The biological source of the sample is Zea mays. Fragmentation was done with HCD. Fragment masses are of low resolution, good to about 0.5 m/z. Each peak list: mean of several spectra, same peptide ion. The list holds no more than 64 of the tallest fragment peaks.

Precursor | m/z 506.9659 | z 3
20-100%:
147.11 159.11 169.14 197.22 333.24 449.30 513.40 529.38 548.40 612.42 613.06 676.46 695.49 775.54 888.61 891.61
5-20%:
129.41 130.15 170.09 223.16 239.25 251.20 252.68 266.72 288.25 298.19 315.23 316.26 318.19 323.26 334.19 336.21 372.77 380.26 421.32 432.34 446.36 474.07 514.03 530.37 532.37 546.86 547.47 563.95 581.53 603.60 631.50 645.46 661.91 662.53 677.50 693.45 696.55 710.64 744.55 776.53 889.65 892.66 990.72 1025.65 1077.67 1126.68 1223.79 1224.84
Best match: VPVPTHLVFPVWK
Estimated probability: 0.99
Modified residues: none
Chemical formula: C77H115N17O15
Backbone bonds with an ion: 12 of 12
From protein: GRF-interacting factor 10 (GRF10, A5HEG9)
Residues whose order the peaks leave open: none
Ions assigned:
- 130.15: y1-NH3
- 147.11: y1
- 159.11: immonium W
- 169.14: a2
- 197.22: b2
- 315.23: y2-H2O
- 316.26: b6++ or y2-NH3
- 333.24: y2
- 372.77: b7++
- 432.34: y3
- 474.07: y12+++
- 513.40: y8++
- 529.38: y4
- 530.37: y4 iso1
- 563.95: y9++
- 603.60: y10-H2O++
- 612.42: y10++
- 631.50: b6
- 661.91: y11++
- 676.46: y5
- 677.50: y5 iso1
- 710.64: y12++
- 744.55: b7
- 775.54: y6
- 776.53: y6 iso1
- 888.61: y7
- 889.65: y7 iso1
- 990.72: b9
- 1025.65: y8
- 1126.68: y9
- 1223.79: y10
- 1224.84: y10 iso1